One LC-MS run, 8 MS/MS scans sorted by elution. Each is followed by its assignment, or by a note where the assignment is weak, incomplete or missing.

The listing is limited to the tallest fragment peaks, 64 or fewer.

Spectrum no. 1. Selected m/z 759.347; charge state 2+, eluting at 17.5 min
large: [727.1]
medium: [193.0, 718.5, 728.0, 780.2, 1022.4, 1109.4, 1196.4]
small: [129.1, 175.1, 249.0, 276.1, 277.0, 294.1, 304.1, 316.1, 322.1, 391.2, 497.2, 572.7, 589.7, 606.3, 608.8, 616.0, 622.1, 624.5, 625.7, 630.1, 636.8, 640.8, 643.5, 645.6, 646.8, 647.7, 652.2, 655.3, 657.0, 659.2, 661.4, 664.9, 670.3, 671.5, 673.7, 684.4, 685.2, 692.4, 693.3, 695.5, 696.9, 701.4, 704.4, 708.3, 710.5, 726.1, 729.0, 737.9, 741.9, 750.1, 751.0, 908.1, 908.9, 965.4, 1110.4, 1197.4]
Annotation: y1 175.1; y2 276.1; y6 606.3; y8 780.2; y10 965.4; y11 1022.4; y12 1109.4; y13 1196.4; b2 322.1; b2-18 304.1; a1 193.0; a2 294.1; prec-18^2+ 750.1; y12 iso1 1110.4; y13 iso1 1197.4
Leading candidate: (cam)-YTSSGGQSSGSSVTR, probability 0.70
Precursor neutral mass: 1516.679 Da

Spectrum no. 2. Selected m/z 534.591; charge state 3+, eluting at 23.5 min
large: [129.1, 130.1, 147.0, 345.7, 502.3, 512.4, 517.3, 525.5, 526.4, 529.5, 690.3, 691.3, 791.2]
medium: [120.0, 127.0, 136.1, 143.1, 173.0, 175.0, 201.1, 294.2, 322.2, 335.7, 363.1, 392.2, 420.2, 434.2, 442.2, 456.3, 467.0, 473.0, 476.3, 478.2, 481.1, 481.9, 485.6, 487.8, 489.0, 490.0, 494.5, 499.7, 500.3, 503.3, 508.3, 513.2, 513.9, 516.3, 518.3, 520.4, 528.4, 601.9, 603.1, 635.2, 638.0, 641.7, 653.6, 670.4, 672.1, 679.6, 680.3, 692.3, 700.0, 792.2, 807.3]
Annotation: y1 147.0; y3 363.1; y4 478.2; y6 690.3; y7 791.2; y9^2+ 526.4; y1-18 129.1; b4-18 476.3; a6 670.4; y12^2+ or b6-18 680.3; imm F 120.0; y6 iso1 691.3; y7 iso1 792.2
Leading candidate: NKGH(cam)GFITPDDSEK, probability 0.35; (cam)-NKGHGFITPDDSEK, probability 0.25
Positional isomers that this scan does not fully resolve.
Precursor neutral mass: 1600.751 Da

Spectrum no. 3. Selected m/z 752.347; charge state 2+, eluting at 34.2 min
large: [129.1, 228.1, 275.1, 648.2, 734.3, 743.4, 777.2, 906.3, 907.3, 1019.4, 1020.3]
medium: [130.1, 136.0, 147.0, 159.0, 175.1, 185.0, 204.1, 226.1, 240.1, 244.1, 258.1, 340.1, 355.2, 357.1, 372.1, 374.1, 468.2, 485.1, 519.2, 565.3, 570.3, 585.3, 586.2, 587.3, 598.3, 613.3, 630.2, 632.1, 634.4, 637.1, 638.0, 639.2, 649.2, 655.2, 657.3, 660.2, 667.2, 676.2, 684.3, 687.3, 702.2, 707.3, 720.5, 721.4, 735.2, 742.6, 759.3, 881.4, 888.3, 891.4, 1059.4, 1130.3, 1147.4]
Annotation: no ion series assigned
Leading candidate: unassigned
Precursor neutral mass: 1502.679 Da

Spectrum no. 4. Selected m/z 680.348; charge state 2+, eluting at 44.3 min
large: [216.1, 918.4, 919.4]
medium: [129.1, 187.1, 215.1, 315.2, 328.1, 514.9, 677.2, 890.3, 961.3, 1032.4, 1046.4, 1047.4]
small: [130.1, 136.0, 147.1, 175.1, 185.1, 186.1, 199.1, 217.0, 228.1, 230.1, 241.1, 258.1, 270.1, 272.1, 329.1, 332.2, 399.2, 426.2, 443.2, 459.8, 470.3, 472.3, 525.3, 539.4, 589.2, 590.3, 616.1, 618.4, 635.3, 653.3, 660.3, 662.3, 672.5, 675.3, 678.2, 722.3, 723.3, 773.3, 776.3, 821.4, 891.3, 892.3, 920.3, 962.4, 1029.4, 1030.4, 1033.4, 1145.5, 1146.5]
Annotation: y1 175.1; y6 677.2; y7 776.3; y8 890.3; y9 961.3; y10 1032.4; y11 1145.5; b2 215.1; b3 328.1; b4 399.2; b5 470.3; y2-18 228.1; y6-17 660.3; a2 187.1; y6 iso1 678.2; y8 iso1 891.3; y9 iso1 962.4; y10 iso1 1033.4; y11 iso1 1146.5
Leading candidate: DVLAANVSAD(cam)TAR, probability 0.70
Precursor neutral mass: 1358.681 Da

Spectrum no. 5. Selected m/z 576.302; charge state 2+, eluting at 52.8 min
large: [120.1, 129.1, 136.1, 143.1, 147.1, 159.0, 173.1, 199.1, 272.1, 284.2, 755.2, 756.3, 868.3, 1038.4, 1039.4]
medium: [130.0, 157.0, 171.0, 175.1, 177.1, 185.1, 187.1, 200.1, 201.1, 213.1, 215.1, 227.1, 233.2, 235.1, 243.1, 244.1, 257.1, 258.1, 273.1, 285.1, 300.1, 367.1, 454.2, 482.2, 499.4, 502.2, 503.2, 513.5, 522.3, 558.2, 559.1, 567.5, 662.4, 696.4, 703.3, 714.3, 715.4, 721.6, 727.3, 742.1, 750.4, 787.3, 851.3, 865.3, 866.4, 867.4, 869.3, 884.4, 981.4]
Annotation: y1 147.1; y3 367.1; y4 482.2; y6 755.2; y7 868.3; y8 981.4; y9 1038.4; b2 171.0; b3 284.2; y1-18 129.1; y2-17 187.1; y7-17 851.3; a2 143.1; prec-18^2+ 567.5; imm Y 136.1; y6 iso1 756.3; y7 iso1 869.3; y9 iso1 1039.4
Leading candidate: IGLLSE(cam)DYGK, probability 0.60; IGLLSED(cam)YGK, probability 0.10
Positional isomers that this scan does not fully resolve.
Precursor neutral mass: 1150.589 Da

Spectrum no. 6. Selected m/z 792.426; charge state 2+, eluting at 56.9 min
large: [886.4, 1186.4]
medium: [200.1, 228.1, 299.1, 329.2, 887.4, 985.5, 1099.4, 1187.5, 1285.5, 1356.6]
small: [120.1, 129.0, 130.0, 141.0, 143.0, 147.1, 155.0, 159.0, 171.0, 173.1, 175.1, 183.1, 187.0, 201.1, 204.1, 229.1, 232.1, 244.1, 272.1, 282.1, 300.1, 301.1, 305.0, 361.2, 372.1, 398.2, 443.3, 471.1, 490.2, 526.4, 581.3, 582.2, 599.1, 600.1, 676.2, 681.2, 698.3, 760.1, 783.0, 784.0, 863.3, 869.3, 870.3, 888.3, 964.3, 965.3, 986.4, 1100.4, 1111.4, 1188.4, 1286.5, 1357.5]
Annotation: y1 175.1; y2 361.2; y3 490.2; y5 676.2; y7 886.4; y8 985.5; y9 1099.4; y10 1186.4; y11 1285.5; y12 1356.6; b2 228.1; b3 299.1; b4 398.2; b6 599.1; b7 698.3; y7-17 869.3; b3-17 282.1; b6-18 581.3; b6-17 582.2; b7-17 681.2; a2 200.1; y7-17 iso1 870.3; y7 iso1 887.4; y8 iso1 986.4; y9 iso1 1100.4; y10 iso1 1187.5; y11 iso1 1286.5; y12 iso1 1357.5
Leading candidate: NIAVSNVPLSVEE(cam)R, probability 0.65
Precursor neutral mass: 1582.837 Da

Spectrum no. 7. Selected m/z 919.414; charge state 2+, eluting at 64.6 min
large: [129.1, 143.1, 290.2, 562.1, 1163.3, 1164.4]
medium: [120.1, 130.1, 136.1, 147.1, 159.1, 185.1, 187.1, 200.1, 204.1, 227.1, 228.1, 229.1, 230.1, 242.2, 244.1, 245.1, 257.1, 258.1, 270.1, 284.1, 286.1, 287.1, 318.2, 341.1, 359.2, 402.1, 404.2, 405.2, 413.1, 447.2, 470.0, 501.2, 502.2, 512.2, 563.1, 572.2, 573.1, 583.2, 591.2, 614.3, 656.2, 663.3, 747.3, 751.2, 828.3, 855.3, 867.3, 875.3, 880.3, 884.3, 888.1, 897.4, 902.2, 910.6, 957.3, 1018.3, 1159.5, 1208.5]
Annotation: y1 147.1; y5 591.2; y6 751.2; y7 880.3; y10 1163.3; b2 318.2; b3 447.2; b4 562.1; y1-18 129.1; y2-18 244.1; y2-17 245.1; a1 143.1; a2 290.2; y5-18 or y10-18^2+ 573.1; prec-18^2+ 910.6; imm F 120.1; b4 iso1 563.1; y10 iso1 1164.4
Leading candidate: (cam)-IFEDLPADEC(cam)TIDDK, probability 0.70
Precursor neutral mass: 1836.813 Da

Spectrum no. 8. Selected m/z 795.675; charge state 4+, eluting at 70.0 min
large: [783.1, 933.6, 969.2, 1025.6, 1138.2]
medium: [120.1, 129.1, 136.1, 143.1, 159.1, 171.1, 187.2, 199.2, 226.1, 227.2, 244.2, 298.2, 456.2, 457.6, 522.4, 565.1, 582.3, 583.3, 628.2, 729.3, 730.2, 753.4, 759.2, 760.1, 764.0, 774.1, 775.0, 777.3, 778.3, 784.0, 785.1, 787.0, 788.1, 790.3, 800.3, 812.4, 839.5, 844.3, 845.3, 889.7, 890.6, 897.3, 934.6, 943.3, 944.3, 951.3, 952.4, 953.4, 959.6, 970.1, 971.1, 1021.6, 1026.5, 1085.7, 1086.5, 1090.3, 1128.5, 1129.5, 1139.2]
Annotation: y4 456.2; y9 1086.5; y13^2+ 787.0; y18^2+ 1021.6; b2 227.2; b3 298.2; b7 800.3; b9 1025.6; y16-18^2+ 933.6; a2 199.2; b9 iso1 1026.5
Leading candidate: ILAVENC(cam)PQIASTLPNEDKE(cam)SLLMPIVK, probability 0.25
Precursor neutral mass: 3178.671 Da

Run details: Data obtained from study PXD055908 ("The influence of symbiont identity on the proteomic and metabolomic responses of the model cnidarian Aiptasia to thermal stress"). Source species: Exaiptasia diaphana. Sample conditions: material: host tissue fraction (symbionts removed). The protein sample was treated with trypsin for digestion. Fragmentation by HCD; spectra measured on Orbitrap Fusion Lumos. Expect fragment mass errors of up to 0.5 m/z.